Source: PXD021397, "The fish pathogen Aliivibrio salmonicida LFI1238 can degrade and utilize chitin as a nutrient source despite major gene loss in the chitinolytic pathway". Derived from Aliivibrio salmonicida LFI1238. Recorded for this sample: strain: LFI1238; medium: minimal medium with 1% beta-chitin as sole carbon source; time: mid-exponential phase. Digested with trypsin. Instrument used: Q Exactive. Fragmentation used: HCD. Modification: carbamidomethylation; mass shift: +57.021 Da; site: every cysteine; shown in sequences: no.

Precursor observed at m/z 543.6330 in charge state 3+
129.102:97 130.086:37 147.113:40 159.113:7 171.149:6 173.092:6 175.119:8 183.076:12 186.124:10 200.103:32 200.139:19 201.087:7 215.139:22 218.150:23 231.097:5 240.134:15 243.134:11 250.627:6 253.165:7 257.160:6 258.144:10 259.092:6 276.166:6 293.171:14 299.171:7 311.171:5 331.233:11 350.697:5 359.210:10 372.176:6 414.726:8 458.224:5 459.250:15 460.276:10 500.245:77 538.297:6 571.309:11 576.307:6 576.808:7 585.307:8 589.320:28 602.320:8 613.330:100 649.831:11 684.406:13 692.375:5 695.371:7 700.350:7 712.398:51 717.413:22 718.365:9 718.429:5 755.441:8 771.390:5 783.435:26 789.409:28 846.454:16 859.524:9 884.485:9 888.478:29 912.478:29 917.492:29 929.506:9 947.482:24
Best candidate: IRDDLVAEKEELAK (high, 99%)
Precursor mass error: -0.6 ppm
Intensity explained: 78%
Bond coverage: 10 of 13
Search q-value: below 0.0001
Taxon: Aliivibrio salmonicida
Residues whose order the peaks leave open: I1-D4
Peak assignments:
147.113 y1
218.150 y2
331.233 y3
460.276 y4
589.320 y5
717.413 y6
359.210 y6++
846.454 y7
917.492 y8
459.250 y8++
500.245 b4
250.627 b4++
613.330 b5
712.398 b6
783.435 b7
912.478 b8
585.307 b10++
649.831 b11++
129.102 y1-H2O
130.086 y1-NH3
200.139 y2-H2O
571.309 y5-H2O
350.697 y6-NH3++
414.726 y7-H2O++
253.165 b2-NH3
695.371 b6-NH3
576.307 b10-H2O++
684.406 a6
755.441 a7
884.485 a8
173.092 internal AE-CO
183.076 internal AE-H2O
201.087 internal AE
215.139 internal EL-CO
231.097 internal EE-CO
240.134 internal EK-H2O
243.134 internal EL
258.144 internal EK
259.092 internal EE
372.176 internal EEL
458.224 internal AEKE
576.808 b10-H2O++ isotope